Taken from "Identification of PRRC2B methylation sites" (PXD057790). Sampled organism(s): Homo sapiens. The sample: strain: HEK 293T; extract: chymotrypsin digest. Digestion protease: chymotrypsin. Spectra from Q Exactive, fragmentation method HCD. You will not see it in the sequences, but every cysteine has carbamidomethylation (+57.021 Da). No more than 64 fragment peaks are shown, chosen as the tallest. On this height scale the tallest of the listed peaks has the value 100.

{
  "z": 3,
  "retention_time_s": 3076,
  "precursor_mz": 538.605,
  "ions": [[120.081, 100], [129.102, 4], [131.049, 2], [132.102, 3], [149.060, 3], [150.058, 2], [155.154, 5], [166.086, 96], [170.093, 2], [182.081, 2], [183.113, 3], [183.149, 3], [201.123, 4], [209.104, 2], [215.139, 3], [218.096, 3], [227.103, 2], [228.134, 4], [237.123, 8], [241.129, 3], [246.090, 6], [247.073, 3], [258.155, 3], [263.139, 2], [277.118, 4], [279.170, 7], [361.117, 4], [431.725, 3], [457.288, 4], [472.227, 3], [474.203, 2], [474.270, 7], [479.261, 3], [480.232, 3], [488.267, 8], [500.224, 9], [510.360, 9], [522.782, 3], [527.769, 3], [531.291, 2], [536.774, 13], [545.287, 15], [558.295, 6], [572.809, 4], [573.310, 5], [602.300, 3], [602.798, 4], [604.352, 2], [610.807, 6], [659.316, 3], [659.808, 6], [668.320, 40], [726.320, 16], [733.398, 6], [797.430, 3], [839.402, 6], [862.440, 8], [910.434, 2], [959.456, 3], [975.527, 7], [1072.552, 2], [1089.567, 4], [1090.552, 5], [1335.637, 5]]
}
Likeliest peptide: TRAKFEELNMDLF - confident
Calculated monoisotopic mass: 1612.7919 Da
Explained intensity: 73%
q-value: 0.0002
Source protein: Endoplasmic reticulum chaperone BiP (HSPA5, P11021)
Protein positions: 323-335
Organism: Homo sapiens
Stretches of unproven order: T1-R2, A3-K4
Marked peaks: Imm-F = 120.081; y1 = 166.086; internal NM-CO = 218.096; internal LN = 228.134; b2-NH3 = 241.129; internal NM = 246.090; internal MD = 247.073; b2 = 258.155; internal FE = 277.118; y2 = 279.170; internal NMD = 361.117; b7++ = 431.725; b4 = 457.288; internal LNMD = 474.203; b8-H2O++ = 479.261; b8++ = 488.267; b9-NH3++ = 536.774; b9++ = 545.287; b10-NH3++ = 602.300; b10-NH3++ isotope = 602.798; b5 = 604.352; b10++ = 610.807; b11-H2O++ = 659.316; b11-NH3++ = 659.808; b11++ = 668.320; b6 = 733.398; b7 = 862.440; b8 = 975.527; b9 = 1089.567; b11 = 1335.637